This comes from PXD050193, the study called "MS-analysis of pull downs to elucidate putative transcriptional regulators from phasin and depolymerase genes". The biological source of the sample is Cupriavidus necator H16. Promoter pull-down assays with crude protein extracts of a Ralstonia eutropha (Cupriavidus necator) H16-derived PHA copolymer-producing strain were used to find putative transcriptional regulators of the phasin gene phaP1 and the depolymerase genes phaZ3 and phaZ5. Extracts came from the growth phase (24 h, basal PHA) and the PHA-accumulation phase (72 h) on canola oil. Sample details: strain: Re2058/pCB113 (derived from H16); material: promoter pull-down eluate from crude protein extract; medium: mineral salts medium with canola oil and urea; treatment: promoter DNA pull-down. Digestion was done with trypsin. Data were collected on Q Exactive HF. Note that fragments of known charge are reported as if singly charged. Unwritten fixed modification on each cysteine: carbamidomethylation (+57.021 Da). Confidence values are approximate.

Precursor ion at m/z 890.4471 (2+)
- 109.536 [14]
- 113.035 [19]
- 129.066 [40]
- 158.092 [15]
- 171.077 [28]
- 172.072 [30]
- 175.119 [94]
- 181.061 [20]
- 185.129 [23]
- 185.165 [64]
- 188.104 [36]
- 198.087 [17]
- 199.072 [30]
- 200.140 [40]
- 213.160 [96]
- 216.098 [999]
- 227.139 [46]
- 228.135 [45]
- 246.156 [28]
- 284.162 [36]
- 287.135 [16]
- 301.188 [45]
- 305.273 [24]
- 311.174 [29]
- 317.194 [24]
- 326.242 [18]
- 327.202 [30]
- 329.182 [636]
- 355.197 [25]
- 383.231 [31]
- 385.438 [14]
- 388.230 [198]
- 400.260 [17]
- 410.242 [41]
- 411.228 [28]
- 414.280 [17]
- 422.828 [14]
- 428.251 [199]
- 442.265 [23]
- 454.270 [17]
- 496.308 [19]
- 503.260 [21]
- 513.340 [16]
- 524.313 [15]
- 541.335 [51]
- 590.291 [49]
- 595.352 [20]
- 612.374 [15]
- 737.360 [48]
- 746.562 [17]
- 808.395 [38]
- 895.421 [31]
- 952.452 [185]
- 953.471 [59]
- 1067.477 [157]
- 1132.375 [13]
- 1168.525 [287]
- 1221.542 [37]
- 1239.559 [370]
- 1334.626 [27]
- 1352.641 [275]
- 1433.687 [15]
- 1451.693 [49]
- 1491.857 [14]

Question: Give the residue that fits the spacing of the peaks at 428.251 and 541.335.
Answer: Observed 113.084, residue mass 113.084, matched to leucine or isoleucine (L/I).

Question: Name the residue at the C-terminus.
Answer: Arginine (R)

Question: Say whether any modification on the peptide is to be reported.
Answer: Modifications to report: none.

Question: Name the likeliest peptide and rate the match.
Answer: TNIVLATDGSAFSDAAAR
P(correct): 0.99

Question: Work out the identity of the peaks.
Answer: y1 (175.119), y2 (246.156), y3 (317.194), y4 (388.230), y5 (503.260), y6 (590.291), y7 (737.360), y8 (808.395), y9 (895.421), y10 (952.452), y11 (1067.477), y12 (1168.525), y13 (1239.559), y14 (1352.641), b2 (216.098), b3 (329.182), b4 (428.251), b5 (541.335), b6 (612.374), y1-NH3 (158.092), y13-H2O (1221.542), y14-H2O (1334.626), b2-H2O (198.087), b2-NH3 (199.072), b3-H2O (311.174), b4-H2O (410.242), b4-NH3 (411.228), b5-NH3 (524.313), b6-NH3 (595.352), a2 (188.104), a3 (301.188), a5 (513.340), LA internal (185.129), IV-CO internal (185.165), NI-CO internal (200.140), IV internal (213.160), NI internal (228.135), IVL internal (326.242), NIV internal (327.202)

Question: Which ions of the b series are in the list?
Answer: b2, b3, b4, b5 and b6.

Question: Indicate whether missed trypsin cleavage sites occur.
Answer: No missed cleavages.

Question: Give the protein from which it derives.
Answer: Universal stress protein, UspA family (H16_A0533, Q0KE88), residues 17 to 34 (shared; other genes: 1).

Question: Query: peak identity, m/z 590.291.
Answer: m/z 590.291 is y6: the last 6 residues (SDAAAR), charge 1+.